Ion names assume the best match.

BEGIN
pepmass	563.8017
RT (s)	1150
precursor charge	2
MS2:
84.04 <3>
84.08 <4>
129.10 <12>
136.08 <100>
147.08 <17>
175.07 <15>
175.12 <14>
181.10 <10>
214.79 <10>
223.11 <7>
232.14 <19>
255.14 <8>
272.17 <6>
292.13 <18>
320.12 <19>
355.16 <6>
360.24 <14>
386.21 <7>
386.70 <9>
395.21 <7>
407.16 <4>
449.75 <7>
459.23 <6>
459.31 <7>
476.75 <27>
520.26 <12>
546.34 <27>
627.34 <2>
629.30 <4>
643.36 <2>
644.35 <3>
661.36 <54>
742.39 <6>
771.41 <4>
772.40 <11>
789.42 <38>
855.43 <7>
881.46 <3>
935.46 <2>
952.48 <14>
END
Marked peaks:
| m/z | ion |
|---|---|
| 175.12 | y1 |
| 272.17 | y2 |
| 386.21 | y3 |
| 629.30 | y5 |
| 742.39 | y6 |
| 449.75 | y7^2 |
| 627.34 | b5 |
| 855.43 | b7 |
| 952.48 | b8 |
| 476.75 | b8^2 |
| 255.14 | y2-NH3 |
| 881.46 | y7-NH3 |
| 935.46 | b8-NH3 |
| 84.04 | imm. E-H2O |
Best candidate: VERIENNPR
Confidence: 99%
Share of listed intensity explained: 20%
Bonds covered: 7 of 8
From protein: Nuclear receptor corepressor 2 (Ncor2, Q9WU42)
Location: 313-321
Precursor neutral mass: 1125.589 Da

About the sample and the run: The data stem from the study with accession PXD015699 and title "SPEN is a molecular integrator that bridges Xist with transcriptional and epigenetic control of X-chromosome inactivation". The sample under study is from Mus musculus. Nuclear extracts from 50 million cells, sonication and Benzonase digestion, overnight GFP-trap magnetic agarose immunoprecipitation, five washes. Recorded for this sample: material: nuclear extract; extract: GFP-trap immunoprecipitate. Digestion was done with trypsin. MS/MS on Q Exactive HF-X, fragmentation by HCD.